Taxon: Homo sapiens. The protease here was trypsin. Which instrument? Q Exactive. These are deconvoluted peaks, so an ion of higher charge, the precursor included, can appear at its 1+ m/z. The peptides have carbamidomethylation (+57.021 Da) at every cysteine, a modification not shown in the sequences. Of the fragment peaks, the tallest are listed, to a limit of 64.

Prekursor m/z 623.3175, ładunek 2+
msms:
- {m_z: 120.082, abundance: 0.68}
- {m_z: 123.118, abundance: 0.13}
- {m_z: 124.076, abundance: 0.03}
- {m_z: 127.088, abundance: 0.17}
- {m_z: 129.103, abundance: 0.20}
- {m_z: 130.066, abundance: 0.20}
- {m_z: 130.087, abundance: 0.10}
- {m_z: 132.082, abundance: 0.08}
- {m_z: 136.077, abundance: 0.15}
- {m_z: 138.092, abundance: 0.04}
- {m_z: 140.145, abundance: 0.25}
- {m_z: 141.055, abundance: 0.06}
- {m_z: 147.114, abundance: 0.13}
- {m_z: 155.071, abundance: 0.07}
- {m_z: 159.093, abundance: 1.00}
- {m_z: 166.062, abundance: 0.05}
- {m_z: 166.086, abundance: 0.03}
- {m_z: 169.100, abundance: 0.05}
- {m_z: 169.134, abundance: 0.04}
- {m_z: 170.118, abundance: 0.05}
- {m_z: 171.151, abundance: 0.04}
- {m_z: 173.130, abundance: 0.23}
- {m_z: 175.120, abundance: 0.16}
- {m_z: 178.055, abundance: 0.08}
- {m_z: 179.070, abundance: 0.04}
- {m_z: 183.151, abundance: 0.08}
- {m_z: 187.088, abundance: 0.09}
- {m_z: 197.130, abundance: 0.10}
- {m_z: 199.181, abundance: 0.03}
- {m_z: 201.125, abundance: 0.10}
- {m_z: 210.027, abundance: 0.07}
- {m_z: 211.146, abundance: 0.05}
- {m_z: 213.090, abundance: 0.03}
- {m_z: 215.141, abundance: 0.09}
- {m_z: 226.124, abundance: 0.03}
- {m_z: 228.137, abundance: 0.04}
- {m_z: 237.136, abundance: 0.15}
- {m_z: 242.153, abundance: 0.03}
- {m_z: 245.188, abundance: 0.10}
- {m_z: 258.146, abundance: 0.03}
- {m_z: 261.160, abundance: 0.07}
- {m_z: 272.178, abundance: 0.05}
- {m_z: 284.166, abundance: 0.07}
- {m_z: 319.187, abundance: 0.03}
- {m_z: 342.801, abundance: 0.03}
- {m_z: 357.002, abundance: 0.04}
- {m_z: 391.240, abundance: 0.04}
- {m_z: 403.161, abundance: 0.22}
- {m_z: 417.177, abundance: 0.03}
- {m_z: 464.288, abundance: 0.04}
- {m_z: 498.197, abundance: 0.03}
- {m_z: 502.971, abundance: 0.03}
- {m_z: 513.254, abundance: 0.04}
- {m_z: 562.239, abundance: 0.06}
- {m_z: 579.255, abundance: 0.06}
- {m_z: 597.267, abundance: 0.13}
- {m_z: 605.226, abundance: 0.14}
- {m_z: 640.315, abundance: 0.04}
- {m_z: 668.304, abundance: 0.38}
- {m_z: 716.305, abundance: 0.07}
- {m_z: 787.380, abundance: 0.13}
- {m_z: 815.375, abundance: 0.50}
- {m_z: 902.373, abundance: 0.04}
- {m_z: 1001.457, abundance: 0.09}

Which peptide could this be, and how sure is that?
VHGSSEAFWIL 0.98

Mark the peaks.
  120.082 imm. F
  159.093 imm. W
  237.136 b2
  245.188 y2
  579.255 b6-18
  597.267 b6
  668.304 b7
  787.380 a8
  815.375 b8
  1001.457 b9